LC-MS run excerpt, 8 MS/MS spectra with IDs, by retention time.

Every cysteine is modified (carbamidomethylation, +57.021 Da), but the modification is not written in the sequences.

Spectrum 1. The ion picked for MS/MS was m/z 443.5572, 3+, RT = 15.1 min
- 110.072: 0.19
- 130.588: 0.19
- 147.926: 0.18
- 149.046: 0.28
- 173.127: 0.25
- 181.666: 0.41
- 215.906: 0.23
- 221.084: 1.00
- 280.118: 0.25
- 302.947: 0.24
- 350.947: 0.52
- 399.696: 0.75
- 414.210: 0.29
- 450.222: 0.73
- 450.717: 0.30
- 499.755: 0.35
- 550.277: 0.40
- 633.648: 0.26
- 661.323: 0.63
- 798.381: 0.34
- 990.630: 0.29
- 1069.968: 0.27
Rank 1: AGTTVTHEDKGGR - probable, 90%
Mods: none; Species: Mycobacterium tuberculosis
Matched peaks:
- 661.323: y(6)
- 798.381: y(7)
- 399.696: y(7)(2+)
- 450.222: y(8)(2+)
- 499.755: y(9)(2+)
- 550.277: y(10)(2+)
- 110.072: H immonium

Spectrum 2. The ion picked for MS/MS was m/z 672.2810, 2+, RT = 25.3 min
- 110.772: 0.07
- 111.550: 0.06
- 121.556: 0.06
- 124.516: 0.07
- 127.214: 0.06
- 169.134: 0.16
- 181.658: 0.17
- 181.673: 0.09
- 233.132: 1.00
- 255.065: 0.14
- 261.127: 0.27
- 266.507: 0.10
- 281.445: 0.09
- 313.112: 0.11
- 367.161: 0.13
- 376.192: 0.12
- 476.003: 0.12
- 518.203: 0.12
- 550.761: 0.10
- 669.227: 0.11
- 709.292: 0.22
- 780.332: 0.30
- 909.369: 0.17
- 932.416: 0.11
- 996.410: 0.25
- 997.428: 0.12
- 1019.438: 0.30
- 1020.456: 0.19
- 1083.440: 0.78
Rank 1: M[Oxidation]ISSEAAM[Oxidation]DNSR - confident, 99%
Mods: oxidation on M1 and oxidation on M8; Species: Mycobacterium tuberculosis
Matched peaks:
- 376.192: y(3)
- 709.292: y(6)
- 780.332: y(7)
- 909.369: y(8)
- 996.410: y(9)
- 1083.440: y(10)
- 261.127: b(2)
- 1019.438: y(10)-CH4SO
- 233.132: a(2)

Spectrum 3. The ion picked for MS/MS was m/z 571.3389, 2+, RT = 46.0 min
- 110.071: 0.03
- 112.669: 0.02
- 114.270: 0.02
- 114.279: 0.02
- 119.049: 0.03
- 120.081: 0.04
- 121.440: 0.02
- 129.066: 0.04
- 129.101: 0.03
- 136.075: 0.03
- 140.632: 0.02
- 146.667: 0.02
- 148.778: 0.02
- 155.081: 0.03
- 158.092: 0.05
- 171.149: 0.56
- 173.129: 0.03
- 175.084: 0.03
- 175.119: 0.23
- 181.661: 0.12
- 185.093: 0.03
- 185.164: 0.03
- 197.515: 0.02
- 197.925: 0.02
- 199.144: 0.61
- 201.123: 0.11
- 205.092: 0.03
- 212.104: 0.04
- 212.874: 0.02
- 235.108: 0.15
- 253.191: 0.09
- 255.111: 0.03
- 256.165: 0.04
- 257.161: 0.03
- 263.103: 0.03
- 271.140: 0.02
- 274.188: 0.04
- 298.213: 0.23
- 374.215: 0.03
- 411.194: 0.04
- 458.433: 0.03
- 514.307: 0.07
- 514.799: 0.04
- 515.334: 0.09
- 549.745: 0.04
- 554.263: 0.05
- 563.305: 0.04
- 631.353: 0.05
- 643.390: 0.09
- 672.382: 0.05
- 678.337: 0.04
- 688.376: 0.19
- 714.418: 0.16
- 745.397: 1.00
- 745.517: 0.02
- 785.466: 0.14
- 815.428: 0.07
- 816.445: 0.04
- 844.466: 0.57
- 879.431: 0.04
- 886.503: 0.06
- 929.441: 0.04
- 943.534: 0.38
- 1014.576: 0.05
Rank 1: VVVVGGGTVAQR - confident, 99%
Mods: none; Species: Mycobacterium tuberculosis
Matched peaks:
- 175.119: y(1)
- 374.215: y(3)
- 631.353: y(6)
- 688.376: y(7)
- 745.397: y(8)
- 844.466: y(9)
- 943.534: y(10)
- 199.144: b(2)
- 298.213: b(3)
- 158.092: y(1)-NH3
- 171.149: a(2)
- 173.129: TV-CO internal
- 201.123: TV internal
- 256.165: VVG internal
- 271.140: VGGG internal
Further peaks fit a co-eluting peptide: GAAGTAAQAAVVR, charge 2, m/z 571.82; its peaks: b(2) 129.066, y(2) 274.188, y(5) 515.334, y(6) 643.390, y(8) 785.466, y(11) 1014.576

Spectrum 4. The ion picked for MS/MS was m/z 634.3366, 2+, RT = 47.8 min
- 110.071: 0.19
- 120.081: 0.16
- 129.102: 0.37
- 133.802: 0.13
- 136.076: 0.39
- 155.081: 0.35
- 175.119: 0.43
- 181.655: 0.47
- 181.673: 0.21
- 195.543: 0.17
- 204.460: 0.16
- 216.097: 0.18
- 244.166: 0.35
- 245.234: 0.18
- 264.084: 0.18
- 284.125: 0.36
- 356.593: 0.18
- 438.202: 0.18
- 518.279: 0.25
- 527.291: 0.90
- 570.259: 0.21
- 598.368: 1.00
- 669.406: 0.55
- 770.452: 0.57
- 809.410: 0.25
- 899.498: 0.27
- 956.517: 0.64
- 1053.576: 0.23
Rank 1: VDPGETAPVGAVR - confident, 99%
Mods: none; Species: Mycobacterium tuberculosis
Matched peaks:
- 175.119: y(1)
- 598.368: y(6)
- 669.406: y(7)
- 770.452: y(8)
- 899.498: y(9)
- 956.517: y(10)
- 1053.576: y(11)
- 527.291: y(11)(2+)
- 518.279: y(11)-H2O(2+)
- 155.081: PG internal
- 284.125: PGE internal

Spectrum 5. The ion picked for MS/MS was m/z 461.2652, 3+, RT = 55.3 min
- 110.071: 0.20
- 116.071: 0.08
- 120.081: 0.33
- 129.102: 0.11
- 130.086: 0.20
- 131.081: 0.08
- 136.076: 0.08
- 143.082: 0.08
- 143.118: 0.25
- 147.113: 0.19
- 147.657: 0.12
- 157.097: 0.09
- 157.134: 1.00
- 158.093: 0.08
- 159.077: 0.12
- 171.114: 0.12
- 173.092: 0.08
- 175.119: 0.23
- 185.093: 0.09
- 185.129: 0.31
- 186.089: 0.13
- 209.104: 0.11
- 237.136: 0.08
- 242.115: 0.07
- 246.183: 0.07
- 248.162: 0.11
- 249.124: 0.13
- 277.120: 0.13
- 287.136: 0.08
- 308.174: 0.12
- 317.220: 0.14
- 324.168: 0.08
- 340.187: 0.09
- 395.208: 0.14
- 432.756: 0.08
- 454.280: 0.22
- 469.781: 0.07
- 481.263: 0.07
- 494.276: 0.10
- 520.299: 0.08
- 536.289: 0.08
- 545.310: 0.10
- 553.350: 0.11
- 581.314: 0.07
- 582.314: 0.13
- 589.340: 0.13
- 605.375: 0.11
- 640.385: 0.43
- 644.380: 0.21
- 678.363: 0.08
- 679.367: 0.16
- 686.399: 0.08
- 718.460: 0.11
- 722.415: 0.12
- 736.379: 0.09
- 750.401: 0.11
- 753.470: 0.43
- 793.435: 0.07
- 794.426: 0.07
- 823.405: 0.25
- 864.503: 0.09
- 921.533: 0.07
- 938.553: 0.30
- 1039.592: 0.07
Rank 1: ALASTGQLSVHAVK - confident, 99%
Mods: none; Species: Mycobacterium tuberculosis
Matched peaks:
- 147.113: y(1)
- 246.183: y(2)
- 317.220: y(3)
- 454.280: y(4)
- 553.350: y(5)
- 640.385: y(6)
- 753.470: y(7)
- 938.553: y(9)
- 469.781: y(9)(2+)
- 1039.592: y(10)
- 520.299: y(10)(2+)
- 185.129: b(2)
- 129.102: y(1)-H2O
- 130.086: y(1)-NH3
- 864.503: y(8)-NH3
- 432.756: y(8)-NH3(2+)
- 921.533: y(9)-NH3
- 157.134: a(2)
- 131.081: AS-CO internal
- 143.118: AV-CO internal
- 158.093: GQ-CO internal
- 159.077: AS internal
- 171.114: AV internal
- 186.089: GQ internal
- 209.104: HA internal
- 237.136: VH internal
- 287.136: TGQ internal
- 308.174: VHA internal
- 324.168: SVH internal
- 395.208: SVHA internal
- 110.071: H immonium

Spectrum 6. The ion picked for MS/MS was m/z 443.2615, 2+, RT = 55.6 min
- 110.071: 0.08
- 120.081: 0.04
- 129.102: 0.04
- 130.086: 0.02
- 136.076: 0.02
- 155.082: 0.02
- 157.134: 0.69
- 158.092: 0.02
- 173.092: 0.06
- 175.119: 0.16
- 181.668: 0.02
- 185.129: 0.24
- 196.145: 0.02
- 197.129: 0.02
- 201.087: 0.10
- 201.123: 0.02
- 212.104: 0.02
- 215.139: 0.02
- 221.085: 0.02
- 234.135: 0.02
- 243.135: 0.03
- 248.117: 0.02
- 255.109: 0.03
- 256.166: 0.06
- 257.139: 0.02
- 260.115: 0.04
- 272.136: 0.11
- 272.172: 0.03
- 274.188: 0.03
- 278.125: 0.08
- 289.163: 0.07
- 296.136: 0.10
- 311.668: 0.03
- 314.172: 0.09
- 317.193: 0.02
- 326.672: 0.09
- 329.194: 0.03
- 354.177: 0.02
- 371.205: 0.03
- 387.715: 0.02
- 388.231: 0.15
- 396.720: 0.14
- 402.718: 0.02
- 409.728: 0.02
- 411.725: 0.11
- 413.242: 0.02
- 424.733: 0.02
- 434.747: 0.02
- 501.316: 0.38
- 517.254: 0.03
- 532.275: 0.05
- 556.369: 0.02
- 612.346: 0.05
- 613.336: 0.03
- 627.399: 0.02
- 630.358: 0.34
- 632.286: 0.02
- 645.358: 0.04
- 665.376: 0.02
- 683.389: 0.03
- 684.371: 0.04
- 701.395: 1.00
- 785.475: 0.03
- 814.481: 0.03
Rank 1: ALAELVNR - confident, 99%
Mods: none; Species: Mycobacterium tuberculosis
Matched peaks:
- 175.119: y(1)
- 289.163: y(2)
- 388.231: y(3)
- 501.316: y(4)
- 630.358: y(5)
- 701.395: y(6)
- 814.481: y(7)
- 185.129: b(2)
- 256.166: b(3)
- 158.092: y(1)-NH3
- 272.136: y(2)-NH3
- 371.205: y(3)-NH3
- 612.346: y(5)-H2O
- 613.336: y(5)-NH3
- 683.389: y(6)-H2O
- 684.371: y(6)-NH3
- 157.134: a(2)
- 434.747: precursor-NH3(2+)
- 173.092: AE-CO internal
- 201.087: AE internal
- 215.139: EL-CO internal
- 243.135: EL internal
- 314.172: LAE internal
- 413.242: AELV internal

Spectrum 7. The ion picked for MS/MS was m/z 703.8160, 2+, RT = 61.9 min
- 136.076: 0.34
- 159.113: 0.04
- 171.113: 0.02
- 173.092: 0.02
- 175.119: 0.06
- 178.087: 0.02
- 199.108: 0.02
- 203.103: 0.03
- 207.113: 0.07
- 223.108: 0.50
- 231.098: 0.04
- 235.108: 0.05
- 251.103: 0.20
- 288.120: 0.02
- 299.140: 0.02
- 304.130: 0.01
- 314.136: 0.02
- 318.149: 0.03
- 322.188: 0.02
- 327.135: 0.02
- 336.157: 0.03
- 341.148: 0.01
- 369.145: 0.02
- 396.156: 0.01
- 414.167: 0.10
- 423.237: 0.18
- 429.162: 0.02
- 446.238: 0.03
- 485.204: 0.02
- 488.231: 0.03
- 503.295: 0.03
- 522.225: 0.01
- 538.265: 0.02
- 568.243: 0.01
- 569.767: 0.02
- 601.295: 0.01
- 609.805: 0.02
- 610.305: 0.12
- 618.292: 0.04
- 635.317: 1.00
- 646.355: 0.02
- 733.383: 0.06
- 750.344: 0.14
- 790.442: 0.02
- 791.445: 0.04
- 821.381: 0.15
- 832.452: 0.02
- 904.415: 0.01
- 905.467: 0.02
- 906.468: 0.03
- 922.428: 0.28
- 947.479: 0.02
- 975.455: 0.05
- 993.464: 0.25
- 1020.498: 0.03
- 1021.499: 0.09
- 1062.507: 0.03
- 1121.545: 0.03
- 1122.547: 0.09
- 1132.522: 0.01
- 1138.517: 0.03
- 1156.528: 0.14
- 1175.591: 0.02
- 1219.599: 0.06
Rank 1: SYYATADPDTFR - confident, 99%
Mods: none; Species: Mycobacterium tuberculosis
Matched peaks:
- 175.119: y(1)
- 322.188: y(2)
- 423.237: y(3)
- 538.265: y(4)
- 635.317: y(5)
- 750.344: y(6)
- 821.381: y(7)
- 922.428: y(8)
- 993.464: y(9)
- 1156.528: y(10)
- 251.103: b(2)
- 414.167: b(3)
- 485.204: b(4)
- 618.292: y(5)-NH3
- 904.415: y(8)-H2O
- 975.455: y(9)-H2O
- 488.231: y(9)-H2O(2+)
- 1138.517: y(10)-H2O
- 569.767: y(10)-H2O(2+)
- 396.156: b(3)-H2O
- 568.243: b(5)-H2O
- 223.108: a(2)
- 173.092: AT internal
- 207.113: YA-CO internal
- 235.108: YA internal
- 288.120: TAD internal
- 299.140: YY-CO internal
- 314.136: PDT internal
- 327.135: YY internal
- 336.157: YAT internal
- 429.162: DPDT internal
- 136.076: Y immonium
Further peaks fit a co-eluting peptide: SVPTDDSSLGALSR, charge 2, m/z 702.85; its peaks: y(5) 503.295, y(8) 790.442, y(9) 905.467, y(10) 1020.498, y(11) 1121.545

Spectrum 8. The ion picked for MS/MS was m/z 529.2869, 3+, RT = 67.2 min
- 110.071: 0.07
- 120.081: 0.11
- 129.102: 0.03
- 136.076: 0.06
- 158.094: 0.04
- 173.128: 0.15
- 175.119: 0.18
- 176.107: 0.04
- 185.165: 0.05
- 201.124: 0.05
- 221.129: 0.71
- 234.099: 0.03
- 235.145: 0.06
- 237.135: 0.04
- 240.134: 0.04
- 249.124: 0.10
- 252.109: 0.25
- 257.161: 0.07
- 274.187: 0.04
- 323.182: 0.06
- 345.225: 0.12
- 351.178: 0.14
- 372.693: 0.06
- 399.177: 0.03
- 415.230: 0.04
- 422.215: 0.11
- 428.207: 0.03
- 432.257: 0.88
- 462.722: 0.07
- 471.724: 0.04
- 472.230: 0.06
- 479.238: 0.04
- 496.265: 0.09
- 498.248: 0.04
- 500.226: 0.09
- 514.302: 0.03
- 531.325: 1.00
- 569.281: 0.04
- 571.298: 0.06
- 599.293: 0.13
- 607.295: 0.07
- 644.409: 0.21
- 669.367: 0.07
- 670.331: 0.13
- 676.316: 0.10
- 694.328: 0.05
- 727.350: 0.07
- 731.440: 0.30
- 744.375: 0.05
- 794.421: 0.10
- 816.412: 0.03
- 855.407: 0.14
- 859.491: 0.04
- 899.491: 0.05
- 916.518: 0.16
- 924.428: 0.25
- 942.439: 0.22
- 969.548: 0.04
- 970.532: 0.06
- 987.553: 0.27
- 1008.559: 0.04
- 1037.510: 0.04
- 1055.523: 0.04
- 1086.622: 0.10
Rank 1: TFGGHVAGQSLVSAVR - confident, 99%
Mods: none; Species: Mycobacterium tuberculosis
Matched peaks:
- 175.119: y(1)
- 274.187: y(2)
- 345.225: y(3)
- 432.257: y(4)
- 531.325: y(5)
- 644.409: y(6)
- 731.440: y(7)
- 859.491: y(8)
- 916.518: y(9)
- 987.553: y(10)
- 1086.622: y(11)
- 669.367: y(14)(2+)
- 249.124: b(2)
- 500.226: b(5)
- 599.293: b(6)
- 670.331: b(7)
- 727.350: b(8)
- 855.407: b(9)
- 428.207: b(9)(2+)
- 942.439: b(10)
- 471.724: b(10)(2+)
- 1055.523: b(11)
- 158.094: y(1)-NH3
- 257.161: y(2)-NH3
- 415.230: y(4)-NH3
- 514.302: y(5)-NH3
- 899.491: y(9)-NH3
- 969.548: y(10)-H2O
- 970.532: y(10)-NH3
- 924.428: b(10)-H2O
- 462.722: b(10)-H2O(2+)
- 1037.510: b(11)-H2O
- 569.281: b(12)-NH3(2+)
- 221.129: a(2)
- 472.230: a(5)
- 571.298: a(6)
- 173.128: SL-CO internal
- 201.124: SL internal
- 237.135: HV internal
- 252.109: GGH internal
- 351.178: GGHV internal
- 399.177: FGGH internal
- 110.071: H immonium
- 120.081: F immonium

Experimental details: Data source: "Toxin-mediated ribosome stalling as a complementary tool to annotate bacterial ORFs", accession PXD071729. The biological source of the sample is Mycobacterium tuberculosis H37Rv. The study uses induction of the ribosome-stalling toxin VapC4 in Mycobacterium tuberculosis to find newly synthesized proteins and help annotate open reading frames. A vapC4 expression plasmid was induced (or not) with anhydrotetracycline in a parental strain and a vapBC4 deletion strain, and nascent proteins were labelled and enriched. Digest: trypsin. Run on Orbitrap Eclipse.